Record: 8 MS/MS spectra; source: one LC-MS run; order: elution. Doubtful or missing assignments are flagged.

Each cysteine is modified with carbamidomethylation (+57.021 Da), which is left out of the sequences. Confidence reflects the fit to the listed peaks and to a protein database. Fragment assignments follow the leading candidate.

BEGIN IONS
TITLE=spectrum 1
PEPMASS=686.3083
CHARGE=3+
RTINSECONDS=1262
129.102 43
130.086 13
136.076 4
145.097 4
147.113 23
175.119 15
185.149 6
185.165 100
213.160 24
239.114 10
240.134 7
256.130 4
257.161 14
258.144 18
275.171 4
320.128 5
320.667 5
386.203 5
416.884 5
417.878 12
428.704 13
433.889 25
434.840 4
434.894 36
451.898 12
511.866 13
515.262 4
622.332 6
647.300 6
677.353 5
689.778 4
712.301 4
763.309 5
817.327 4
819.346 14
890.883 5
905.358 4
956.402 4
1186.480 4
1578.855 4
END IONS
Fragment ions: y1 (147.113) | y2 (275.171) | y5 (647.300) | y7 (819.346) | y8 (956.402) | y12²⁺ (712.301) | b2 (213.160) | y1-H2O (129.102) | y1-NH3 (130.086) | y2-H2O (257.161) | y2-NH3 (258.144) | y3-H2O (386.203) | a2 (185.165) | int. TH (239.114) | int. TAM(+15.99) (320.128)
Best match: LVTAM(+15.99)THTDNHGDNEEQK via the M+1 peak
Estimated confidence: 85%
Protein's organism: Treponema denticola
Observed mass: 2055.903 Da (M+1 peak)
Residues the ladder does not order: L1-V2, T3-T6, H7-N10, G12-D13, N14-E16

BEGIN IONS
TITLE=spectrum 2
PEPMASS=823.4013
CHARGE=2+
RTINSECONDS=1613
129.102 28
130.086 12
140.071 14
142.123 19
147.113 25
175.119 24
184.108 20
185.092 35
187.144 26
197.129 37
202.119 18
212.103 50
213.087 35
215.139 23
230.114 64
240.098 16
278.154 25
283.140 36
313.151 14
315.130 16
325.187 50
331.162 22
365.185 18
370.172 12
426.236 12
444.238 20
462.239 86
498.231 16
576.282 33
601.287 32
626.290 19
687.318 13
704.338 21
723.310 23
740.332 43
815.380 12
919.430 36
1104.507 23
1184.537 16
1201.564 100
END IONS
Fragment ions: y1 (147.113) | y2 (278.154) | y3 (365.185) | y4 (462.239) | y5 (576.282) | y6 (704.338) | y8 (919.430) | y10 (1104.507) | y11 (1201.564) | y11²⁺ (601.287) | b2 (215.139) | y1-H2O (129.102) | y1-NH3 (130.086) | y6-NH3 (687.318) | y7-NH3 (815.380) | y11-NH3 (1184.537) | b2-H2O (197.129) | b3-H2O (325.187) | b4-H2O (426.236) | a2 (187.144) | int. NP-CO (184.108) | int. PS (185.092) | int. TQ-CO (202.119) | int. NP (212.103) | int. TQ (230.114) | int. PGQ (283.140) | int. TQT-H2O (313.151) | int. TQT (331.162) | int. PGQS (370.172) | int. PGQSQ (498.231) | int. PGQSQQ (626.290)
Best match: LTQTPGQSQQNPSMK via the M+1 peak
Estimated confidence: 90%
Protein's organism: Treponema denticola
Observed mass: 1644.788 Da (M+1 peak)
Residues the ladder does not order: L1-T2, Q3-T4, G6-Q7, S8-Q9

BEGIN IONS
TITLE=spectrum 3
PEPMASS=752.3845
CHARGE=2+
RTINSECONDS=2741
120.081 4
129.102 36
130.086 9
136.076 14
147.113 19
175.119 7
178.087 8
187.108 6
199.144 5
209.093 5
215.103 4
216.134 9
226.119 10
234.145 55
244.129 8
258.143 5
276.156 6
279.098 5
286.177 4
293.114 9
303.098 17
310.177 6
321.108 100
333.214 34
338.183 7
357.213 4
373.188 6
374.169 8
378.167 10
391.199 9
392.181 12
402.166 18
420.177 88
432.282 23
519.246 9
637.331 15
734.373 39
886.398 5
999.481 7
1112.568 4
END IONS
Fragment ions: y1 (147.113) | y2 (310.177) | b2 (244.129) | b3 (391.199) | y1-H2O (129.102) | y1-NH3 (130.086) | b2-H2O (226.119) | b3-H2O (373.188) | b3-NH3 (374.169) | a2 (216.134) | F immonium (120.081) | Y immonium (136.076)
Best match: DKFILSSQSGEYK via the M+2 peak
Estimated confidence: 80%
Observed mass: 1502.754 Da (M+2 peak)

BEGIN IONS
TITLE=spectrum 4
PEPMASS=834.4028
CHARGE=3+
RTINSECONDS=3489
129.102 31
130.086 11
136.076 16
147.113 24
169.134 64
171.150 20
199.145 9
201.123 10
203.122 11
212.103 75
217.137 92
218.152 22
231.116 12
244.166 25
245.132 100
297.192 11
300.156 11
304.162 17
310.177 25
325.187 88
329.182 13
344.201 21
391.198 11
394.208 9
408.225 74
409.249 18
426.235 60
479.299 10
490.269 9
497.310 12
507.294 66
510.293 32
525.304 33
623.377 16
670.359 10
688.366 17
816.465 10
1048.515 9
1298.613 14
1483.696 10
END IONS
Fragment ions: y1 (147.113) | y2 (218.152) | y9 (1048.515) | y11 (1298.613) | y13 (1483.696) | b2 (245.132) | b3 (344.201) | y1-H2O (129.102) | y1-NH3 (130.086) | y2-NH3 (201.123) | y3-H2O (329.182) | a2 (217.137) | Y immonium (136.076)
Best match: IMVVSSDDGLNASYSDKEEIEAK via the M+1 peak
Estimated confidence: 90%
Protein's organism: Treponema denticola
Observed mass: 2500.187 Da (M+1 peak)
Residues the ladder does not order: I1-M2, V4-L10, N11-A12, S13-Y14, S15-E21

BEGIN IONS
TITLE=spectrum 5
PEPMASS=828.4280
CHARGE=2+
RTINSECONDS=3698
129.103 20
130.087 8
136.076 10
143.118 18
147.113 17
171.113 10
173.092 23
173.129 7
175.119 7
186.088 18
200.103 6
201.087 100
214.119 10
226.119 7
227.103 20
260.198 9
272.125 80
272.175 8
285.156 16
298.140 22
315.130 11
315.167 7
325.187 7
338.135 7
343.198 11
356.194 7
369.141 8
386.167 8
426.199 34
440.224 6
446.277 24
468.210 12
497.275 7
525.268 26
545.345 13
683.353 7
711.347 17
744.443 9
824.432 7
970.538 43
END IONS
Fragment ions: y1 (147.113) | y2 (260.198) | y3 (446.277) | y4 (545.345) | y6 (744.443) | y8 (970.538) | b2 (201.087) | b3 (272.125) | y1-H2O (129.103) | y1-NH3 (130.087) | b5-NH3 (468.210) | a2 (173.092) | int. AV-CO (143.118) | int. AV (171.113) | int. NA (186.088) | int. AQ (200.103) | int. VN (214.119) | int. EP (227.103) | int. AVN (285.156) | int. AEP (298.140) | int. NAE (315.130) | int. AVNA (356.194) | int. PEAQ (426.199) | int. PEAQV (525.268) | int. PEAQVW (711.347)
Best match: AEAVNAEPEAQVWIK via the M+1 peak
Estimated confidence: 98%
Protein's organism: Treponema denticola
Observed mass: 1654.841 Da (M+1 peak)
Residues the ladder does not order: A1-E2, V4-E7, P8-E9, A10-Q11

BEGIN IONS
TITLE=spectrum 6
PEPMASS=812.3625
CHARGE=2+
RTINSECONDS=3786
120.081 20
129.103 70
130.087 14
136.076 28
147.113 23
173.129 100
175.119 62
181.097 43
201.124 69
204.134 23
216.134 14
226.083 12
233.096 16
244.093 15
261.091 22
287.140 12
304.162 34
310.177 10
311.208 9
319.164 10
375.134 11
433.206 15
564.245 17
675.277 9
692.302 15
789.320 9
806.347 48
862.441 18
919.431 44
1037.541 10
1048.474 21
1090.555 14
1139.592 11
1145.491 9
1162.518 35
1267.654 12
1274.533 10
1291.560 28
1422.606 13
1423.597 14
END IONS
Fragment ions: y1 (175.119) | y2 (304.162) | y3 (433.206) | y4 (564.245) | y5 (692.302) | y6 (806.347) | y7 (919.431) | y8 (1048.474) | y9 (1162.518) | y10 (1291.560) | y11 (1422.606) | b2 (201.124) | y5-NH3 (675.277) | y6-NH3 (789.320) | y9-NH3 (1145.491) | y10-NH3 (1274.533) | a2 (173.129) | int. EN-H2O (226.083) | int. ME-CO (233.096) | int. EN (244.093) | int. ME (261.091) | int. MEN (375.134)
Best match: SLMENELNQMEER via the M+1 peak
Estimated confidence: 99%
Protein's organism: Treponema denticola
Observed mass: 1622.710 Da (M+1 peak)
Residues the ladder does not order: S1-L2

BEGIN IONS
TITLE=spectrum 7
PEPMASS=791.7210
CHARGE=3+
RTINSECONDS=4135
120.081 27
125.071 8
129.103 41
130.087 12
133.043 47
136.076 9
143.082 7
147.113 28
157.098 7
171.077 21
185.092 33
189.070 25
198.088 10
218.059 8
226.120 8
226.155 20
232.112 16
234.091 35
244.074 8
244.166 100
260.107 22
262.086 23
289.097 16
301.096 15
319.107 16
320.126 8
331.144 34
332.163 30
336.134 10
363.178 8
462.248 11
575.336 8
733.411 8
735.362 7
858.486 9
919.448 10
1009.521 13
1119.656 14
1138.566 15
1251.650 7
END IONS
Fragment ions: y1 (147.113) | y2 (244.166) | y10 (1119.656) | b2 (262.086) | b3 (319.107) | y1-H2O (129.103) | y1-NH3 (130.087) | y2-H2O (226.155) | b2-H2O (244.074) | b3-H2O (301.096) | a1 (133.043) | a2 (234.091) | int. GCA (289.097) | int. CAV (331.144) | int. PQH (363.178) | int. PQHV (462.248)
Best match: CTGCAVCVALCPQHVLTTVPK via the M+2 peak
Estimated confidence: 90%
Protein's organism: Treponema denticola
Observed mass: 2372.141 Da (M+2 peak)
Residues the ladder does not order: C1-T2, C4-C11, P12-V19

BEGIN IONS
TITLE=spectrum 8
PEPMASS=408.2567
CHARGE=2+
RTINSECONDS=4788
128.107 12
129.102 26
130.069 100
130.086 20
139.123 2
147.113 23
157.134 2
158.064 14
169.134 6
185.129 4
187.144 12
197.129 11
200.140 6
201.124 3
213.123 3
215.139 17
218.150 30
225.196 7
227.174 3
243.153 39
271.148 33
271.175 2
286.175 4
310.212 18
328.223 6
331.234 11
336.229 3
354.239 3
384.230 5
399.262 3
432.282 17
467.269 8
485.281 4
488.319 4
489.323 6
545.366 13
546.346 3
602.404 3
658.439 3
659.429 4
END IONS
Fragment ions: y1 (147.113) | y2 (218.150) | y3 (331.234) | y4 (432.282) | y5 (545.366) | b1 (158.064) | b2 (271.148) | b3 (384.230) | b4 (485.281) | y1-H2O (129.102) | y1-NH3 (130.086) | y2-H2O (200.140) | y2-NH3 (201.124) | b4-H2O (467.269) | a1 (130.069) | a2 (243.153) | int. LA-CO (157.134) | int. LA (185.129) | int. IT-CO (187.144) | int. IT-H2O (197.129) | int. IT (215.139) | int. LI (227.174) | int. TLA (286.175) | int. LIT-H2O (310.212) | int. LIT (328.223) | int. ITLA (399.262)
Best match: (+26.02)-MLITLAK
Estimated confidence: 90%
Protein's organism: Treponema denticola
Observed mass: 814.499 Da
Residues the ladder does not order: none

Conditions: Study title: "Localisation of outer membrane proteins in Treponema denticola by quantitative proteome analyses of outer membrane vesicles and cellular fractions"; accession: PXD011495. Material from Treponema denticola ATCC 35405 was analysed. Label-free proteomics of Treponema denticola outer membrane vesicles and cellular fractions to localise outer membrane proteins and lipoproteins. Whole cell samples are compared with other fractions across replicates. SDS-PAGE for 6 min, in-gel trypsin digestion, Orbitrap (Q Exactive) LC-MS/MS, label-free quantification with MaxQuant. The sample: strain: ATCC 35405. The protein sample was treated with trypsin for digestion. MS instrument: Q Exactive | fragmentation: HCD.